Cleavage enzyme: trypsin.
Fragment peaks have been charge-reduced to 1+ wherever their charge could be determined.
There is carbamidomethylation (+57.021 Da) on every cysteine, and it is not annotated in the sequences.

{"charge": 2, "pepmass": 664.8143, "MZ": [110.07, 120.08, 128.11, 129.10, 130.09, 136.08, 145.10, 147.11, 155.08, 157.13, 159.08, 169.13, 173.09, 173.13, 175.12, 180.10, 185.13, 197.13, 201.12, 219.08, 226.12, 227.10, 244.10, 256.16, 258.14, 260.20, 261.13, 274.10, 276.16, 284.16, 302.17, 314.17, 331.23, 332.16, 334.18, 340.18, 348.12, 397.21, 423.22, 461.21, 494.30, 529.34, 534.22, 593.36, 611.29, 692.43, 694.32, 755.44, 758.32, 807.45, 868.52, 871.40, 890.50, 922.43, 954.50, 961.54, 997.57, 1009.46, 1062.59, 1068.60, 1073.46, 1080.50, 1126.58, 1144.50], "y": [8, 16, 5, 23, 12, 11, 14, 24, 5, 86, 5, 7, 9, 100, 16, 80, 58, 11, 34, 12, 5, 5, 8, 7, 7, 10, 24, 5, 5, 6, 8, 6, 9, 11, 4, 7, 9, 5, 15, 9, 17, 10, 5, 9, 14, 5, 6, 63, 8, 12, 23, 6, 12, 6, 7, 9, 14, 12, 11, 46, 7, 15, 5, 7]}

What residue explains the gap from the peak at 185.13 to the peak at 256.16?
It works out to 71.03, which fits alanine (A) (residue mass 71.04).

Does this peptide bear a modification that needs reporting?
Yes. Mods: oxidation on M7.

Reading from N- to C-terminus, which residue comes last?
Lysine [K].

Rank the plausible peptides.
ALASDLM[Oxidation]GMFEK (confidence 0.98)

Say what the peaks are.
{"imm(F)": 120.08, "y1-H2O": 129.10, "y1-NH3": 130.09, "y1": 147.11, "a2": 157.13, "b2": 185.13, "b3": 256.16, "y2-H2O": 258.14, "int(ASD)": 274.10, "y2": 276.16, "y3": 423.22, "y5": 611.29, "y6-CH4SO": 694.32, "y6": 758.32, "y7": 871.40, "y8-CH4SO": 922.43, "y9-CH4SO": 1009.46, "y9": 1073.46, "y10-CH4SO": 1080.50, "y10": 1144.50}

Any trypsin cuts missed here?
There are none.

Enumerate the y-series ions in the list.
y1, y2, y3, y5, y6, y7, y9 and y10.